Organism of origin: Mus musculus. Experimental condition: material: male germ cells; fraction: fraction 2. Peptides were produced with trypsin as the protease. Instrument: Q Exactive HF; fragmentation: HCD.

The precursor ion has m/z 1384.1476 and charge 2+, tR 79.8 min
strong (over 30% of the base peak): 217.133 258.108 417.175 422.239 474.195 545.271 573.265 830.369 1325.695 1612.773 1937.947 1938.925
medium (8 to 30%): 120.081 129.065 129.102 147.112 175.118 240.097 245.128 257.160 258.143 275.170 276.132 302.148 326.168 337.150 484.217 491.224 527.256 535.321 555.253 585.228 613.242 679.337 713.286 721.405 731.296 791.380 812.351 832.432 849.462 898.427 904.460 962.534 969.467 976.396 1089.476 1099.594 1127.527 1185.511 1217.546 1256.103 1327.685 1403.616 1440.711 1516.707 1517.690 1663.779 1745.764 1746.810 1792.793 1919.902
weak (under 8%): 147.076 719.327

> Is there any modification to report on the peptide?
No modifications to list.

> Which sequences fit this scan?
  EQPFGDGVPLDGDDPEHIQWIFQK - 0.99

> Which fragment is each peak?
417.18 (int. PFGD); 1937.95 (y16); 1325.70 (y10); 573.27 (int. PFGDGV); 422.24 (y3); 474.20 (int. PFGDG); 217.13 (int. PF-CO); 258.11 (b2); 1612.77 (y13); 830.37 (b8); 613.24 (int. PLDGDD); 302.15 (int. PFG); 849.46 (y6); 969.47 (y16++); 245.13 (int. PF); 1099.59 (y8); 535.32 (y4); 1440.71 (y11); 258.14 (y2-NH3); 240.10 (b2-H2O); 721.41 (y5); 120.08 (F immonium); 962.53 (y7); 812.35 (b8-H2O); 713.29 (b7-H2O); 275.17 (y2); 276.13 (int. FQ); 337.15 (b3-H2O); 731.30 (b7); 484.22 (b4-H2O); 129.10 (y1-H2O); 791.38 (int. PEHIQW); 1919.90 (y16-H2O); 147.11 (y1); 257.16 (y2-H2O); 832.43 (y6-NH3); 326.17 (int. PLD)

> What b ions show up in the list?
b2, b7 and b8.

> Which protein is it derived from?
NEDD8-activating enzyme E1 catalytic subunit (Uba3, Q8C878), residues 261 to 284.

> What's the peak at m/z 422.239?
m/z: 422.239 | Ion: y3 | Description: the last 3 residues (FQK), charge 1+